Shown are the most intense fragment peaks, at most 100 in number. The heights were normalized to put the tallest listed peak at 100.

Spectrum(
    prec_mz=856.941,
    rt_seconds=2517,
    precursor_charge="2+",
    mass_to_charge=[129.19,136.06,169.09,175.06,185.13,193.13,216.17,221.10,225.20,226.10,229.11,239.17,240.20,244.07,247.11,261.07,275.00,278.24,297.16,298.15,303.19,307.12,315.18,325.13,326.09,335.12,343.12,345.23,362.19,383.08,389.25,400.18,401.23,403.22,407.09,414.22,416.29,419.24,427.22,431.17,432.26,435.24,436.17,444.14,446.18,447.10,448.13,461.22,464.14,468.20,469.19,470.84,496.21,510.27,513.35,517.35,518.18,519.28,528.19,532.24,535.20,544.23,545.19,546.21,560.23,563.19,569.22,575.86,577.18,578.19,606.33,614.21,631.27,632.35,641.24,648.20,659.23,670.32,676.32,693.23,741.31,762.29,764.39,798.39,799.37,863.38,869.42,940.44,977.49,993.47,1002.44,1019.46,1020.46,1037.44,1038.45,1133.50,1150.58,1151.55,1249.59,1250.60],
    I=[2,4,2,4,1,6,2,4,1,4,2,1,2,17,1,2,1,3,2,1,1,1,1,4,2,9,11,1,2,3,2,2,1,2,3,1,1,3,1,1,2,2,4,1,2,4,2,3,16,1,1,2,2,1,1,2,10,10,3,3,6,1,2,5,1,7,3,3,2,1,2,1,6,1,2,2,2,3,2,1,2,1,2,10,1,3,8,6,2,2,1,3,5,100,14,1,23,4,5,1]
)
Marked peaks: 175.06 (y1+), 432.26 (y4+), 569.22 (y5+), 670.32 (y6+), 798.39 (y8+), 869.42 (y9+), 435.24 (y9++), 940.44 (y10+), 470.84 (y10++), 1037.44 (y11+), 519.28 (y11++), 1150.58 (y12+), 575.86 (y12++), 1249.59 (y13+), 221.10 (b2+), 335.12 (b3+), 464.14 (b4+), 563.19 (b5+), 676.32 (b6+), 1019.46 (y11-H2O+), 1020.46 (y11-NH3+), 447.10 (b4-NH3+), 545.19 (b5-H2O+), 546.21 (b5-NH3+), 193.13 (a2+), 436.17 (a4+), 535.20 (a5+), 136.06 (imm Y), 448.13 (b4-NH3+ isotope), 799.37 (y8+ isotope), 1038.45 (y11+ isotope), 1151.55 (y12+ isotope), 1250.60 (y13+ isotope)
Rank 1: GYNEVLPAAGATHSAVR [99%]
Calculated monoisotopic mass: 1711.8642 Da | Bonds covered: 12 of 16 | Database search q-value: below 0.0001 | Precursor neutral mass: 1711.867 Da

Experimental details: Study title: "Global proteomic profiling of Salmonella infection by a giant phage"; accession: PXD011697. The biological material was derived from Salmonella phage SPN3US. Protein cleavage by trypsin. Tandem mass spectra were obtained on Orbitrap Fusion Lumos. Expect fragment mass errors of up to 0.5 m/z.